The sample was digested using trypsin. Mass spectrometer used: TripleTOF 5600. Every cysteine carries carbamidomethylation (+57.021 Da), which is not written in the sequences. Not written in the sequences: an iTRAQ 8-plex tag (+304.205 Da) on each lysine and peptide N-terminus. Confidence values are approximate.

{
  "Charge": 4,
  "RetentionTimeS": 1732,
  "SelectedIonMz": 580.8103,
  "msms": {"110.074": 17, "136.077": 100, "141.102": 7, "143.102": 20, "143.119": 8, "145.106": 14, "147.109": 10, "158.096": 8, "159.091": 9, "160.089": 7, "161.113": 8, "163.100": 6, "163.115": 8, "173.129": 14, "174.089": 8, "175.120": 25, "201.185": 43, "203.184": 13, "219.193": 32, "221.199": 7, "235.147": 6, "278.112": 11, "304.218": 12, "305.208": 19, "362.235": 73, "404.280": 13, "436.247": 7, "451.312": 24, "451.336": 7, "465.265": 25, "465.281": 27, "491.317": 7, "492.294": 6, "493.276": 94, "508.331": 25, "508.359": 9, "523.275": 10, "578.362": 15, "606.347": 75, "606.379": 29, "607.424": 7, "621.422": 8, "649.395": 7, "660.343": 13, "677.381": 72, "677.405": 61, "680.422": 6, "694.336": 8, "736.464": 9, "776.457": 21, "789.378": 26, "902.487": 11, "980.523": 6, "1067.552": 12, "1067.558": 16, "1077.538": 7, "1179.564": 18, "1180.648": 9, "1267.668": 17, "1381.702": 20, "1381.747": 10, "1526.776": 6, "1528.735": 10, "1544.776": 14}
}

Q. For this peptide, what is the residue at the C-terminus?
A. That is arginine (R).

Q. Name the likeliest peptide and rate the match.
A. GMLAVYNSLSEDEKR [secure]

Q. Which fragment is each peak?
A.
175.120 y1 +R
607.424 y2 +K
304.218 y2++
736.464 y3 +E
980.523 y5 +ED
1067.558 y6 +S
1180.648 y7 +L
1267.668 y8 +S
1381.702 y9 +N
1544.776 y10 +Y
362.235 b1 +G
493.276 b2 +M
606.347 b3 +L
677.405 b4 +A
776.457 b5 +V
158.096 y1-NH3
1526.776 y10-H2O
465.281 a2
578.362 a3
278.112 internal-YN
677.381 internal-DEK
136.077 immonium Y

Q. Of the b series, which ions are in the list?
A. b1, b2, b3, b4 and b5.

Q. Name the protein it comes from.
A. Ketol-acid reductoisomerase, chloroplastic (Ahy_B03g066672, A0A445A4W1), residues 352 to 366; it is shared, with other genes numbering 1.